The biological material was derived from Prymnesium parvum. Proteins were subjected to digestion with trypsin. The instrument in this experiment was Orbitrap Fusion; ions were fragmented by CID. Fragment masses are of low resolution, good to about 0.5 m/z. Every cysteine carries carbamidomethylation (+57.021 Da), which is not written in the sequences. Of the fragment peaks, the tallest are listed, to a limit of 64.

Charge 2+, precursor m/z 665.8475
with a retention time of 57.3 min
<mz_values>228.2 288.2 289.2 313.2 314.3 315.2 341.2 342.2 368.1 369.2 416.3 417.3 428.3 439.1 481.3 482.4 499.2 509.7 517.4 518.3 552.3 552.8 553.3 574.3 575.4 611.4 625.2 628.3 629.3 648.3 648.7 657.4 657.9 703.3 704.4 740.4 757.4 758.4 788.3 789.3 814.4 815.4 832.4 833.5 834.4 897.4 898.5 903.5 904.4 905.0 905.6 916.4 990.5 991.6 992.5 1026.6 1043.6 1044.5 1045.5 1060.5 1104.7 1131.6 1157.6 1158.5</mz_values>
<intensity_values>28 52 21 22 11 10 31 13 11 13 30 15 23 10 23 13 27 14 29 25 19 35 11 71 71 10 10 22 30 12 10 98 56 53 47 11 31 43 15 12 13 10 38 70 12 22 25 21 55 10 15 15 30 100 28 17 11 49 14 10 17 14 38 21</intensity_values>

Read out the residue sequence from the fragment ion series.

At charge 2+, a precursor m/z of 665.8475 gives a neutral mass of 1329.680 Da.

The y ladder begins at 19.018 (water plus a proton) and is read from the C-terminus:
y2 288.2: +269.2 = a mass that would fit L/I + R
y3 416.3: +128.1 = K/Q
y4 517.4: +101.1 = T
y5 574.3: +56.9 = G
y6 703.3: +129.0 = E
y7 832.4: +129.1 = E
y8 903.5: +71.1 = A
y9 990.5: +87.0 = S
From the last y ion to the whole peptide (MH+): 340.2 = residues not identified by this step

With a proton (1.007) as the starting point, the b ladder from the N-terminus reads:
b? 228.2: +227.2 = a mass that would fit A + R, or K/Q + V, or L/I + N
b? 341.2: +113.0 = L/I
b? 428.3: +87.1 = S
b? 628.3: +200.0 = a mass that would fit A + E, or L/I + S, or T + V
b? 757.4: +129.1 = E
b? 814.4: +57.0 = G
b? 1043.6: +229.2 = a mass that would fit D + N, or K/Q + T
Gap from the last b ion to MH+ - H2O: 269.1 = a mass that would fit L/I + R

These singly charged ions give only part of the sequence: [gap 227.2]LSAEEGT(K/Q)[gap 269.2]. Mass does not tell L from I, so L stands for either.

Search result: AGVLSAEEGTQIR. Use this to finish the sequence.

227.2 Da is AGV, whose residues add up to 227.127.
269.2 Da is IR, whose residues add up to 269.185.
Its calculated mass is 1329.689 Da, and the precursor gives 1329.680.

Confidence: 0.99
Marked peaks: y2 at 288.2 | y3 at 416.3 | y4 at 517.4 | y5 at 574.3 | y6 at 703.3 | y7 at 832.4 | y8 at 903.5 | y9 at 990.5 | y10++ at 552.3 | b3 at 228.2 | b4 at 341.2 | b5 at 428.3 | b7 at 628.3 | b8 at 757.4 | b9 at 814.4 | b11 at 1043.6 | b6-H2O at 481.3 | b10-H2O at 897.4 | b11-NH3 at 1026.6 | a4 at 313.2